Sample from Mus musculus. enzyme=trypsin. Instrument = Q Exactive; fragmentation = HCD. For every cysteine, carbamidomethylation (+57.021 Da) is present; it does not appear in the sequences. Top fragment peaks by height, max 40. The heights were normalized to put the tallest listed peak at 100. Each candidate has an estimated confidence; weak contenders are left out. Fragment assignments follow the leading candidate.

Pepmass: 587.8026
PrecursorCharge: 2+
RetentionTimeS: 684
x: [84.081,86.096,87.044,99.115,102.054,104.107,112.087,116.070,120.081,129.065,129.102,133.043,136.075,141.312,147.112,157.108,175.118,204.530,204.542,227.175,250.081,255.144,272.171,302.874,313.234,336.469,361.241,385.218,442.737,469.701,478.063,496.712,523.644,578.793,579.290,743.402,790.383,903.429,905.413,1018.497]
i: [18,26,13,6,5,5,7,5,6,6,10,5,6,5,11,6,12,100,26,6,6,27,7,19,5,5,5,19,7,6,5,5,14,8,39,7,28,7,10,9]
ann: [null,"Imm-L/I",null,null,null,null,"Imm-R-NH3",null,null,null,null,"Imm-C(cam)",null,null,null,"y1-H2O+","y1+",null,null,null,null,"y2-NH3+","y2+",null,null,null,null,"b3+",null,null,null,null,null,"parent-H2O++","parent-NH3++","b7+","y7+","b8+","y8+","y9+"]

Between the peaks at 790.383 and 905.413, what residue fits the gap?
Taking the difference yields 115.030, in agreement with aspartate (D), residue mass 115.027.

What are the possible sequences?
#1 RLDTSLGCPR - very strong